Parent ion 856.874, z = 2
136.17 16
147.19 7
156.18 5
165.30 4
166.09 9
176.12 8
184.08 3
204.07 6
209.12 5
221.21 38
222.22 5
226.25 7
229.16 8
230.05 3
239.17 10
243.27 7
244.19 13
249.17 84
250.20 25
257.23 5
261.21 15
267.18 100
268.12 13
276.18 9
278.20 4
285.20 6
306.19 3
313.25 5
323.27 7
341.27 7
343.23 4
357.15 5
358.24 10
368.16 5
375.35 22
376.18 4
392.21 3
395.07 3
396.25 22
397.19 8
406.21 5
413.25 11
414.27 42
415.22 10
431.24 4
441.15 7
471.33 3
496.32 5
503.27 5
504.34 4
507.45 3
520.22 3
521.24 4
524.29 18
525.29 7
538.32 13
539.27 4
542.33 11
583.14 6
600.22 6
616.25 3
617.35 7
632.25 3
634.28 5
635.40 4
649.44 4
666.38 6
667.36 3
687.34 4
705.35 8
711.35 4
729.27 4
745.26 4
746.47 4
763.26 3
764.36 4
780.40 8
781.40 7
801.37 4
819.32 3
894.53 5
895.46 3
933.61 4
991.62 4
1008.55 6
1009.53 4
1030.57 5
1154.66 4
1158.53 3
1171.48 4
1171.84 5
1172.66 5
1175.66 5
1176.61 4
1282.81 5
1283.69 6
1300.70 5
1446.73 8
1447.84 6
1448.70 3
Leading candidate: EHFQYNNNQYNNK
Posterior probability: 0.99
Next best: -
Calculated mass: 1711.7339 Da
Explained intensity: 57%
Backbone bonds with an ion: 11 of 12
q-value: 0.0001
Taxon: Apis mellifera
Precursor neutral mass: 1711.733 Da
Order not shown by the fragments: E1-H2
Identified fragments: [(136.17, "immonium Y"), (147.19, "y(1)"), (239.17, "a(2)"), (243.27, "y(2)-H2O"), (244.19, "y(2)-NH3"), (249.17, "b(2)-H2O"), (261.21, "y(2)"), (267.18, "b(2)"), (358.24, "y(3)-NH3"), (375.35, "y(3)"), (376.18, "y(3) iso1"), (396.25, "b(3)-H2O"), (397.19, "b(3)-H2O iso1"), (414.27, "b(3)"), (415.22, "b(3) iso1"), (524.29, "b(4)-H2O"), (538.32, "y(4)"), (539.27, "y(4) iso1"), (542.33, "b(4)"), (649.44, "y(5)-NH3"), (666.38, "y(5)"), (667.36, "y(5) iso1"), (687.34, "b(5)-H2O"), (705.35, "b(5)"), (780.40, "y(6)"), (801.37, "b(6)-H2O"), (819.32, "b(6)"), (894.53, "y(7)"), (895.46, "y(7) iso1"), (1008.55, "y(8)"), (1009.53, "y(8) iso1"), (1158.53, "b(9)-NH3"), (1171.48, "y(9)"), (1175.66, "b(9)"), (1176.61, "b(9) iso1"), (1446.73, "y(11)"), (1447.84, "y(11) iso1")]

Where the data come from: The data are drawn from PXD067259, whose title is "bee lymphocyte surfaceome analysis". The sample comes from Apis mellifera. Sample details: material: hemocytes; extract: cell-surface tryptic shaving peptides. The protease used was trypsin. Setup: Orbitrap Exploris 240, HCD. Fragment m/z values are accurate only to about 0.5.